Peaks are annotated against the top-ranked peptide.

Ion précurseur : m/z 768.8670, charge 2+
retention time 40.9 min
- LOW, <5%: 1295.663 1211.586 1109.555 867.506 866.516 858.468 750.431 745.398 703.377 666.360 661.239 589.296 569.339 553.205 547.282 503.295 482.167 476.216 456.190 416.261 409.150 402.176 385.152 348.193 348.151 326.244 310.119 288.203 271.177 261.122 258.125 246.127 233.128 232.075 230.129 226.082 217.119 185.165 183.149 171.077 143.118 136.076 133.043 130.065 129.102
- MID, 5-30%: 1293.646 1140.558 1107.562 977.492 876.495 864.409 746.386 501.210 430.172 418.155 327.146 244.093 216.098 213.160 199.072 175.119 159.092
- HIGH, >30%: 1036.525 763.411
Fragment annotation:
175.119 → y1
288.203 → y2
416.261 → y3
503.295 → y4
666.360 → y5
763.411 → y6
876.495 → y7
1036.525 → y8
1107.562 → y9
1293.646 → y10
244.093 → b2
430.172 → b3
501.210 → b4
661.239 → b5
271.177 → y2-NH3
745.398 → y6-H2O
746.386 → y6-NH3
226.082 → b2-H2O
216.098 → a2
402.176 → a3
230.129 → internal WA-CO
232.075 → internal AC(cam)
233.128 → internal PY-CO
258.125 → internal WA
261.122 → internal PY
418.155 → internal WAC(cam)
476.216 → internal PYSQ
589.296 → internal PYSQL
133.043 → imm(C(cam))
136.076 → imm(Y)
159.092 → imm(W)
Possible identities:
* (cam)-GEWAC(cam)IPYSQLR (prob. 0.75)
* other (prob. 0.25)
Precursor neutral mass: 1535.719 Da

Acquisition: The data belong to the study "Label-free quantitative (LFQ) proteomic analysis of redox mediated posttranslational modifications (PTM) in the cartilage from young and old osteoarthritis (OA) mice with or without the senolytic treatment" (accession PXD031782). Source organism: Mus musculus. The peptides come from proteins digested with trypsin. Which instrument? Q Exactive HF.